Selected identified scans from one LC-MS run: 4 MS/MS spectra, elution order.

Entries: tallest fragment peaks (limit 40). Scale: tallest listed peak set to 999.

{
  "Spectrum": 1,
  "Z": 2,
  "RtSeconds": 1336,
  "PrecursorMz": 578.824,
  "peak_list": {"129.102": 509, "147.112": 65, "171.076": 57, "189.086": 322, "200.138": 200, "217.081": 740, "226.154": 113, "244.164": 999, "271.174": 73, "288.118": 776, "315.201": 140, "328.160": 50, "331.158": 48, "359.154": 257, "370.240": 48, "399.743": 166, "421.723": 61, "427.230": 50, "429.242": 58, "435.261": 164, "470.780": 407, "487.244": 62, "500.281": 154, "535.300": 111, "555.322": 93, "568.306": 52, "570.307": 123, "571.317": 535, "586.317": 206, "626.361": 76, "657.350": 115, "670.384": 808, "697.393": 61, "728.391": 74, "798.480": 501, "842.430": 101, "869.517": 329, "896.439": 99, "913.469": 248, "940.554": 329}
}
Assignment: SEAAKVAANAPK - strong
Observed mass: 1155.633 Da
Peak annotations: 129.102: y1-H2O; 147.112: y1; 189.086: a2; 200.138: internal-AK; 217.081: b2; 226.154: y2-H2O; 244.164: y2; 271.174: internal-AAK; 288.118: b3; 315.201: y3; 328.160: internal-AANA; 331.158: a4; 359.154: b4; 370.240: internal-AAKV; 399.743: y8++; 421.723: b9++; 429.242: y4; 435.261: y9++; 470.780: y10++; 487.244: b5; 500.281: y5; 535.300: y11++; 568.306: b6-H2O; 570.307: precursor-NH3++; 571.317: y6; 586.317: b6; 657.350: b7; 670.384: y7; 728.391: b8; 798.480: y8; 842.430: b9; 869.517: y9; 896.439: b10-NH3; 913.469: b10; 940.554: y10

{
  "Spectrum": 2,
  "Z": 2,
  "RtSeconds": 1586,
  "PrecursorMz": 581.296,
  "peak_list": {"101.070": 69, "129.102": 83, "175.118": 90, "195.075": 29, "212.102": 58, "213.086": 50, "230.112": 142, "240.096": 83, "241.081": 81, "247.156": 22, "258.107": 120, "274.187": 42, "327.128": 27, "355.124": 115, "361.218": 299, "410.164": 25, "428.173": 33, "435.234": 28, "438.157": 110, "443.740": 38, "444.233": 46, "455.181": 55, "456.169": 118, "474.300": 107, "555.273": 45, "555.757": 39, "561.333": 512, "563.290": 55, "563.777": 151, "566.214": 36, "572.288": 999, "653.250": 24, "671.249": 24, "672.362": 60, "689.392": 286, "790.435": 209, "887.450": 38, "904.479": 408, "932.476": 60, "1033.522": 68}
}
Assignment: QENTQSISVR - very strong
Observed mass: 1160.577 Da
Peak annotations: 101.070: a1; 175.118: y1; 230.112: a2; 240.096: b2-H2O; 241.081: b2-NH3; 258.107: b2; 274.187: y2; 355.124: b3-NH3; 361.218: y3; 443.740: y8-H2O++; 444.233: y8-NH3++; 455.181: b4-H2O; 456.169: b4-NH3; 474.300: y4; 561.333: y5; 572.288: precursor-H2O++; 672.362: y6-NH3; 689.392: y6; 790.435: y7; 887.450: y8-NH3; 904.479: y8; 1033.522: y9

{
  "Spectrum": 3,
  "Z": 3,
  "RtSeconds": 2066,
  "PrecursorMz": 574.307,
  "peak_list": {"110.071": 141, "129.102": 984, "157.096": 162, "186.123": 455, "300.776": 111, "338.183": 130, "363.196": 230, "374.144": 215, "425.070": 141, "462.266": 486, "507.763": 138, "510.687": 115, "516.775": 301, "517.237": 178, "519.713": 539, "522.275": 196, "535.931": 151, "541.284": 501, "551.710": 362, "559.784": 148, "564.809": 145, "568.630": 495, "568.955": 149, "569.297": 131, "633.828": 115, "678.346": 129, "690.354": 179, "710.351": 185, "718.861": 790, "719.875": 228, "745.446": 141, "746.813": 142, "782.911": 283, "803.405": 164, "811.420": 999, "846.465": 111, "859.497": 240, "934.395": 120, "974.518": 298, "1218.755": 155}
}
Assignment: VGKGNGPHDNGIIVSTR - very strong
Observed mass: 1719.899 Da
Peak annotations: 110.071: H immonium; 129.102: a2; 157.096: b2; 186.123: internal-GK; 363.196: y3; 462.266: y4; 517.237: b11++; 522.275: y15+++; 541.284: y16+++; 568.630: precursor-NH3+++; 690.354: y13++; 710.351: y14-NH3++; 718.861: y14++; 745.446: y7; 782.911: y15++; 811.420: y16++; 859.497: y8; 974.518: y9

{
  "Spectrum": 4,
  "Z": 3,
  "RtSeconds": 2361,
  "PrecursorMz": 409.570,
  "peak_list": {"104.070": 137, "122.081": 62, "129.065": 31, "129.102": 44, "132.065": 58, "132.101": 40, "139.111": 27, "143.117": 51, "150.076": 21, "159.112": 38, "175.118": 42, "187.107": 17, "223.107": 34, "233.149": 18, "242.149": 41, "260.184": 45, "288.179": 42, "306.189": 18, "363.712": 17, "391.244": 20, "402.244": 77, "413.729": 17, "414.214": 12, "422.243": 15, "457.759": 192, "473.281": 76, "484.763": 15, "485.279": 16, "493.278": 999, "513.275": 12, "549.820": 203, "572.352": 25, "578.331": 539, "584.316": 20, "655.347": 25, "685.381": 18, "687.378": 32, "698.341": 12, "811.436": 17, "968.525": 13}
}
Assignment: AGIAARDVAGGLR - very strong
Observed mass: 1225.688 Da
Peak annotations: 129.065: b2; 175.118: y1; 242.149: b3; 402.244: y4; 413.729: y8-NH3++; 422.243: y8++; 457.759: y9++; 473.281: y5; 484.763: y10-NH3++; 493.278: y10++; 549.820: y11++; 572.352: y6; 578.331: y12++; 655.347: b7; 687.378: y7; 968.525: y10-NH3

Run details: Derived from Homo sapiens. Peptide fragmentation: HCD.